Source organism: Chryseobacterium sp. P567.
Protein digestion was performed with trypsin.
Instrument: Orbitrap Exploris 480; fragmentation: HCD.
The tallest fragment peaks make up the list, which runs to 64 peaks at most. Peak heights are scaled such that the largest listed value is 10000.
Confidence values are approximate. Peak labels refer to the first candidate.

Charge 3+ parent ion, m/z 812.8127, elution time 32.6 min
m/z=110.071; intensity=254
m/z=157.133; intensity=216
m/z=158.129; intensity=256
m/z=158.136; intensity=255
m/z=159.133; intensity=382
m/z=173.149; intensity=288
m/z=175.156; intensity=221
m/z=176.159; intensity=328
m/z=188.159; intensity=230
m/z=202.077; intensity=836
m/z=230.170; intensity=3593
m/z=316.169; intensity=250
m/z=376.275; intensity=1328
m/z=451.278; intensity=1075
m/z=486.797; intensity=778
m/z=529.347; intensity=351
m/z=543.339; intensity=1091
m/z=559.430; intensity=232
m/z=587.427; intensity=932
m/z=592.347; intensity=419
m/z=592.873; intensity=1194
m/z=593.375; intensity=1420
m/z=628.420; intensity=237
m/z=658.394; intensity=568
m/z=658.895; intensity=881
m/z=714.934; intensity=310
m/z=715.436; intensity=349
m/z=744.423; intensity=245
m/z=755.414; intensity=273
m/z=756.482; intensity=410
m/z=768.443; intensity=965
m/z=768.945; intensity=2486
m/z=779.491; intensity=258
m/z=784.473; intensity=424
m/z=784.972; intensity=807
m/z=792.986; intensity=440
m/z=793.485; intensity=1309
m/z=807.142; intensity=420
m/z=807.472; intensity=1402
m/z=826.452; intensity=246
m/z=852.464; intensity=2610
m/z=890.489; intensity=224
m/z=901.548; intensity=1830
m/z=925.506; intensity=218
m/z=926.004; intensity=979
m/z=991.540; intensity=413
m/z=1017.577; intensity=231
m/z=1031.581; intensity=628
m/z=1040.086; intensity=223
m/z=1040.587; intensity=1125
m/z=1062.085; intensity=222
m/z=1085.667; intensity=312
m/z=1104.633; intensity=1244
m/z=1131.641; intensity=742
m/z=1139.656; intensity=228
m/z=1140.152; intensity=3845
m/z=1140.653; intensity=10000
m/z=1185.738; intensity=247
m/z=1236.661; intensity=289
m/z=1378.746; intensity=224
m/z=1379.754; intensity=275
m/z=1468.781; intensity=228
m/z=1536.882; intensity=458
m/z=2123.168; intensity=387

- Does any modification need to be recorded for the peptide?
  Yes, the peptide carries a TMT 6/10/11-plex tag on the N-terminus, a TMT 6/10/11-plex tag on K1 and a TMT 6/10/11-plex tag on K15.

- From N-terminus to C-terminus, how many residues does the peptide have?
  It has 15 residues.

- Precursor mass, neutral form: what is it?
  M = (m/z − 1.00728) × 3 = 2435.416 Da.

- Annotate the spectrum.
  376.275 is y1 +K[TMT6plex] | 592.347 is y3 +SE | 755.414 is y4 +Y | 852.464 is y5 +P | 768.443 is y11²⁺ | 925.506 is y14²⁺ +AQD | 587.427 is b1 +[TMT6plex]-K[TMT6plex] | 901.548 is b4 +AQD | 451.278 is b4²⁺ | 486.797 is b5²⁺ +A | 1085.667 is b6 +I | 543.339 is b6²⁺ | 592.873 is b7²⁺ +V | 658.394 is b8²⁺ +M | 714.934 is b9²⁺ +L | 792.986 is b10²⁺ +R | 991.540 is y6-NH3 | 1104.633 is y7-NH3 | 784.473 is b10-NH3²⁺ | 559.430 is a1 | 807.142 is precursor-NH3³⁺ | 230.170 is tag ion | 593.375 is b7²⁺ M+1 | 658.895 is b8²⁺ M+1 | 715.436 is b9²⁺ M+1

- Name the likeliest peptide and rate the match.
  [TMT6plex]-K[TMT6plex]AQDAIVMLRPYSEK[TMT6plex]
Estimated probability: 99%

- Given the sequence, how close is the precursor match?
  Compared with the calculated m/z (812.8132), the error amounts to -0.7 ppm.

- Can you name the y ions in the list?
  y1, y3, y4, y5, y11 and y14.